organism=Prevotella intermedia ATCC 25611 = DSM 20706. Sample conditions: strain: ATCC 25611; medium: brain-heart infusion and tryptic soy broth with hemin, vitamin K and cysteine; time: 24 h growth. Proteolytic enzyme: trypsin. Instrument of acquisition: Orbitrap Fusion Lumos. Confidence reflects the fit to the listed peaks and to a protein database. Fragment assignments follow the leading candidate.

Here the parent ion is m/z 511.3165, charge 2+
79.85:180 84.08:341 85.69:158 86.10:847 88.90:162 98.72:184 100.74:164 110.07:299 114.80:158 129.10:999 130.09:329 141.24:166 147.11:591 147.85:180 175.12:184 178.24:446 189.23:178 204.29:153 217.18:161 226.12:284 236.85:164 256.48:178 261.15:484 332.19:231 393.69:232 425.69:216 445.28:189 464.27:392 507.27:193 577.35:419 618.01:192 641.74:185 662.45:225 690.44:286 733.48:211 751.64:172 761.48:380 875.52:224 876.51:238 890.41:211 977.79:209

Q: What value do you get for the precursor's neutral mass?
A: It is 1020.618 Da, since (m/z − 1.00728) × 2 gives that value.

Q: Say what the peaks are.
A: 129.10 y1-H2O; 86.10 imm. L/I; 147.11 y1; 261.15 y2; 577.35 b5; 464.27 b4; 761.48 b7; 84.08 imm. K-NH3; 130.09 y1-NH3; 110.07 imm. H; 690.44 b6; 332.19 y3; 662.45 a6; 875.52 b8; 733.48 a7; 445.28 y4

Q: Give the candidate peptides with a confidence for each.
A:
1. LRGHIIANK 99%

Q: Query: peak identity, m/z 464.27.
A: m/z 464.27 corresponds to b4, i.e. the first 4 residues (LRGH), charge 1+.

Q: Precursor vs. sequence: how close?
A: Computed m/z 511.3169, giving -0.8 ppm error.